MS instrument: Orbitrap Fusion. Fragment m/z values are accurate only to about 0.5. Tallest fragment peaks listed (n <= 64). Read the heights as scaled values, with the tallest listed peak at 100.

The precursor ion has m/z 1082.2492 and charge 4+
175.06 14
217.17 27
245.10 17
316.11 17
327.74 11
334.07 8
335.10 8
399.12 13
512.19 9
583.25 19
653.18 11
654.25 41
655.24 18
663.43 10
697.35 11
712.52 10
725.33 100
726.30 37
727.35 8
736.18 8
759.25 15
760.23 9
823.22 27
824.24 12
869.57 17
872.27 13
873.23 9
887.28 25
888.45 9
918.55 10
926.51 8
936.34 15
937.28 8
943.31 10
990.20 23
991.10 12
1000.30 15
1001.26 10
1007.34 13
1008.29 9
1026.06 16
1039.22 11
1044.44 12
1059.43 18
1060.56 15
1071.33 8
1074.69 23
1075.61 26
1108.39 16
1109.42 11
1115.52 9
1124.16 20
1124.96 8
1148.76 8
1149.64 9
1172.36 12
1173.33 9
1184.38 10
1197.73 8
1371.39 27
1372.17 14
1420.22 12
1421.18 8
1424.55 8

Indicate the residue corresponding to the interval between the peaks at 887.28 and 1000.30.
Subtraction gives 113.02, which matches the residue mass of leucine or isoleucine (L/I) (113.08).

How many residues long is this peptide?
39 amino acid residues.

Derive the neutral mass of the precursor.
(m/z − 1.00728) × 4 = 4324.968 Da.

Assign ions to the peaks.
mz,ion
175.06,y1 +R
653.18,y5
887.28,y7 +SM[+15.9949]
1000.30,y8 +L
1071.33,y9 +A
1172.36,y10 +T
512.19,b3 +[+229.1629]-GPQ
583.25,b4 +A
654.25,b5 +A
725.33,b6 +A
918.55,b16(2+)
1039.22,b18(2+) +IQ
1074.69,b19(2+) +A
1124.16,b20(2+) +V
1197.73,b21(2+) +F
1420.22,b26(2+)
1059.43,b10-H3PO4
869.57,b16-H3PO4(2+)
990.20,b18-H3PO4(2+)
1148.76,b21-H3PO4(2+)
1371.39,b26-H3PO4(2+)
697.35,a6
655.24,b5 isotope
726.30,b6 isotope
888.45,y7 isotope
1001.26,y8 isotope
1060.56,b10-H3PO4 isotope
1173.33,y10 isotope

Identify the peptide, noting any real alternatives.
#1 [+229.1629]-GPQAAAPPAS[+79.9663]PEPFAHIQAVFAGSDDPFATALSM[+15.9949]SEM[+15.9949]DR (strong)

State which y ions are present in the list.
y1, y5, y7, y8, y9 and y10.

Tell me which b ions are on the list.
b3, b4, b5, b6, b16, b18, b19, b20, b21 and b26.